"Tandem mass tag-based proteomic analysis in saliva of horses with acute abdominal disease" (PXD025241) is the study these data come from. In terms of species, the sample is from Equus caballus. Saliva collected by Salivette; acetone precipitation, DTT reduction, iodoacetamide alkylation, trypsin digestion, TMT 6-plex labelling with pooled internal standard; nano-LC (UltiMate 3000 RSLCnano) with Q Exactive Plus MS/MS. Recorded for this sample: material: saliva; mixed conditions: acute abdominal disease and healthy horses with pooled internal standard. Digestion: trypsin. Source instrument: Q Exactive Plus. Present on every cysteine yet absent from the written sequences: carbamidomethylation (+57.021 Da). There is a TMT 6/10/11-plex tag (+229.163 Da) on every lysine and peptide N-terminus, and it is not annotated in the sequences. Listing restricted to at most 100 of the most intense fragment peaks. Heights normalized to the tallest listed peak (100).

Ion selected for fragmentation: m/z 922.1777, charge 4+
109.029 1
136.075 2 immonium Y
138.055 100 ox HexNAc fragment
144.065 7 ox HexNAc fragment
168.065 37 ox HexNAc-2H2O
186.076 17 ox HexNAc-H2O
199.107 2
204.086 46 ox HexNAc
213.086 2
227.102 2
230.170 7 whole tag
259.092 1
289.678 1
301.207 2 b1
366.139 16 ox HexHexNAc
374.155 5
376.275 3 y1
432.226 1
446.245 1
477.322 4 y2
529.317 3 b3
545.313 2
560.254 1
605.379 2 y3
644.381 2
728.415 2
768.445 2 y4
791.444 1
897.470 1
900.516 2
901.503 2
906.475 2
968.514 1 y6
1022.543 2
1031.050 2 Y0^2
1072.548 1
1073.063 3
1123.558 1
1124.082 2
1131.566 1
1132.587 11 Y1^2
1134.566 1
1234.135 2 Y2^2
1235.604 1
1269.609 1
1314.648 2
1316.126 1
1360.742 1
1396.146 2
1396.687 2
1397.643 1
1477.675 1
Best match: ALDN[Glycan:HexNAc4Hex5]SSLYAEYQTK selected as M+2, probability 0.90
Backbone bonds with an ion: 7 of 13
Observed mass: 3684.682 Da (M+2 peak)
Order not shown by the fragments: L2-D3, N4-Y8, A9-E10